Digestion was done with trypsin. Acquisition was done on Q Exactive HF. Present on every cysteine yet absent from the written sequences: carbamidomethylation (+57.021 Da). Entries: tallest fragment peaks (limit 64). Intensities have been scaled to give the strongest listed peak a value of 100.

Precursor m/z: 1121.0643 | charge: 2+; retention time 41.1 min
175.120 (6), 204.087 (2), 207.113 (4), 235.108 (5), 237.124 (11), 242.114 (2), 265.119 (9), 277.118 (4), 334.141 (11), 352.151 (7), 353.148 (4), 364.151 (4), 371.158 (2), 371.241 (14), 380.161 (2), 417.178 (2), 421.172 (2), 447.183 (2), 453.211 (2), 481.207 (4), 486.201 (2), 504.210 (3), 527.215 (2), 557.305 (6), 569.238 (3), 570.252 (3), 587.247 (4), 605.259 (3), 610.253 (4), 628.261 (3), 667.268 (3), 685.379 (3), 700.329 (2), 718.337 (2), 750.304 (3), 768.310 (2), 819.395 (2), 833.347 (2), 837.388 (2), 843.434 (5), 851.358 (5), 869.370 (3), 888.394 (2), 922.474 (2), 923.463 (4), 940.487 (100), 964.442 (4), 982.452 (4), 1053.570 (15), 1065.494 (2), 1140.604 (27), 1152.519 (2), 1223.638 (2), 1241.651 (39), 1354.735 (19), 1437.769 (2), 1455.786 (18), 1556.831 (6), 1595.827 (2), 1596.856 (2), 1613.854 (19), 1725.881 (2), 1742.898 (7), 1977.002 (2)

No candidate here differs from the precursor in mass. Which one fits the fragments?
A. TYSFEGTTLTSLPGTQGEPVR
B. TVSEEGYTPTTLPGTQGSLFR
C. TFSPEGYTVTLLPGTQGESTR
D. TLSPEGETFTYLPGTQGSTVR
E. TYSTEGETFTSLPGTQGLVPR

Option: A; peptide: TYSFEGTTLTSLPGTQGEPVR.

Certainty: confident, 99%
Explained peaks:
175.120: y1+
371.241: y3+
557.305: y5+
843.434: y8+
940.487: y9+
1053.570: y10+
1140.604: y11+
1241.651: y12+
1354.735: y13+
1455.786: y14+
1556.831: y15+
1613.854: y16+
1742.898: y17+
1977.002: y19+
265.119: b2+
352.151: b3+
628.261: b5+
922.474: y9-H2O+
923.463: y9-NH3+
1223.638: y12-H2O+
1437.769: y14-H2O+
1725.881: y17-NH3+
334.141: b3-H2O+
481.207: b4-H2O+
610.253: b5-H2O+
667.268: b6-H2O+
869.370: b8-H2O+
982.452: b9-H2O+
237.124: a2+
207.113: int(SF-CO)
235.108: int(SF)
277.118: int(FE)
364.151: int(SFE)
421.172: int(SFEG)
527.215: int(YSFE)
570.252: int(PGTQGE)